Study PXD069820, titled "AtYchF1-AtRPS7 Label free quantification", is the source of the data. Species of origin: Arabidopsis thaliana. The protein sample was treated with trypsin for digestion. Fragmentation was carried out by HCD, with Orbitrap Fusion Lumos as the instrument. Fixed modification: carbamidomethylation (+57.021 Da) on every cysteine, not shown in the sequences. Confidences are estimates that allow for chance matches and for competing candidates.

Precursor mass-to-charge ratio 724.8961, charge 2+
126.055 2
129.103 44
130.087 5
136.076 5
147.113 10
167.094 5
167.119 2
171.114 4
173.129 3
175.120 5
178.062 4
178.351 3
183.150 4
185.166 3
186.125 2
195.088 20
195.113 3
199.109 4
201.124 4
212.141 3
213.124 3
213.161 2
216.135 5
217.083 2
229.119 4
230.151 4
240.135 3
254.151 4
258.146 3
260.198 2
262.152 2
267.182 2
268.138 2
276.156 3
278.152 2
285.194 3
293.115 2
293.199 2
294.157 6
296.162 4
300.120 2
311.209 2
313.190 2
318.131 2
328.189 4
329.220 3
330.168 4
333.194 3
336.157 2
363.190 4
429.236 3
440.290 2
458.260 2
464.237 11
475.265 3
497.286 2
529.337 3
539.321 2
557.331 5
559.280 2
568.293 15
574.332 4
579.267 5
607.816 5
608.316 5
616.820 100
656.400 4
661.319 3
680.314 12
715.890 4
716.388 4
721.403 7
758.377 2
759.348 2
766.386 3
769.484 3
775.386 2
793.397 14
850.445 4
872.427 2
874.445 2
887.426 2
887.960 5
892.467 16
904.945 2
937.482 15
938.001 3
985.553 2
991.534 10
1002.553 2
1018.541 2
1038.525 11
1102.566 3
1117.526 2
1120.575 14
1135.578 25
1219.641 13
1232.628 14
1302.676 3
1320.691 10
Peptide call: KTVEVVLTDTSEK
Match confidence: 99%
Competing matches: none
Modifications: none
Molecular formula: C62H109N15O24
Precursor mass error: +0.5 ppm
Cleavages seen: 12 of 12
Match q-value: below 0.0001
Neutral mass: 1447.778 Da
Fragment ions: y1-18 129.103, y1-17 130.087, y1 147.113, b2-18 212.141, b2-17 213.124, b2 230.151, y2-18 258.146, y2 276.156, int TDT-18 300.120, b3-18 311.209, int TDT 318.131, int VEV 328.189, b3 329.220, int TVE 330.168, y3 363.190, int TVEV 429.236, b4 458.260, y4 464.237, a5 529.337, b5-18 539.321, b5 557.331, y5 579.267, b6 656.400, y6 680.314, precursor-18^2+ 715.890, precursor-17^2+ 716.388, b7 769.484, y7-18 775.386, y7 793.397, y8 892.467, b9 985.553, y9 991.534, y10-18 1102.566, y10 1120.575, y11 1219.641, b12 1302.676, y12 1320.691